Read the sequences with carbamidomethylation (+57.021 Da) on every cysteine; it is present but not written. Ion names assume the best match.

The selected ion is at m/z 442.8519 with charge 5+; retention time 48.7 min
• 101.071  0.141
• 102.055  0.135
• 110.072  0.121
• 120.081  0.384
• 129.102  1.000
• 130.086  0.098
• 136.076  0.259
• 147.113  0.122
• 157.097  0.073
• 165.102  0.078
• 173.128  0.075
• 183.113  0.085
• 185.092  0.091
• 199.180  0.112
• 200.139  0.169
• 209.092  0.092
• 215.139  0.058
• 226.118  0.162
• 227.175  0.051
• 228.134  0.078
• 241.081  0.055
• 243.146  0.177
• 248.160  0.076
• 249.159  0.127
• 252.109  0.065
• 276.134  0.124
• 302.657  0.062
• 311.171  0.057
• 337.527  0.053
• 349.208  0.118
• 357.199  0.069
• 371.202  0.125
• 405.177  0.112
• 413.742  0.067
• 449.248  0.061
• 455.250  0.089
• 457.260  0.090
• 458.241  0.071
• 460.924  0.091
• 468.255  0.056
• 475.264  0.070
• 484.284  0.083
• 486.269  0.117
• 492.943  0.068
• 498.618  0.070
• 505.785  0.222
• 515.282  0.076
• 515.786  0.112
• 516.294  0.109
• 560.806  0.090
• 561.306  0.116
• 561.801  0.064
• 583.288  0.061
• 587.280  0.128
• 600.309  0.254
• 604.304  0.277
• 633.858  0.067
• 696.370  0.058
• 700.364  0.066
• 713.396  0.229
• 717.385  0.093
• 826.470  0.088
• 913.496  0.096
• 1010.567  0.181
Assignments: y1 at 147.113, y2 at 248.160, y3 at 349.208, y4 at 486.269, y5 at 600.309, y6 at 713.396, y6++ at 357.199, y7 at 826.470, y7++ at 413.742, y8 at 913.496, y8++ at 457.260, y9 at 1010.567, y9++ at 505.785, y9+++ at 337.527, y11++ at 633.858, y12+++ at 460.924, y13+++ at 498.618, b2 at 200.139, b4 at 475.264, b5 at 604.304, b5++ at 302.657, b6 at 717.385, y1-H2O at 129.102, y1-NH3 at 130.086, y4-H2O at 468.255, y5-NH3 at 583.288, y6-NH3 at 696.370, y10-H2O++ at 560.806, y10-NH3++ at 561.306, b2-NH3 at 183.113, b3-H2O++ at 165.102, b4-NH3 at 458.241, b5-NH3 at 587.280, b6-NH3 at 700.364, int(PS-CO) at 157.097, int(PS) at 185.092, int(LL-CO) at 199.180, int(QP) at 226.118, int(LL) at 227.175, int(LN) at 228.134, int(NK) at 243.146, int(NH) at 252.109, int(FQ) at 276.134, int(NKQ) at 371.202, int(FQE) at 405.177, int(LNKQ) at 484.284, imm. Q at 101.071, imm. E at 102.055, imm. H at 110.072, imm. F at 120.081
Possible sequences:
1. AKFQELLNKQPSLLNHTTK (0.99)
Mods: none | Chemical formula: C99H164N28O29 | Calculated monoisotopic mass: 2209.2219 Da | Share of listed intensity explained: 84% | Cleavages seen: 15 of 18 | From protein: T-complex protein 11 homolog (TCP11, Q8WWU5) | Taxon: Homo sapiens | Measured neutral mass: 2209.223 Da | Residues whose order the peaks leave open: A1-K2, F3-Q4, K9-Q10

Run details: The sample was obtained from Homo sapiens. The sample: material: ejaculated spermatozoa. The digest was prepared with trypsin. The spectra were recorded with HCD fragmentation.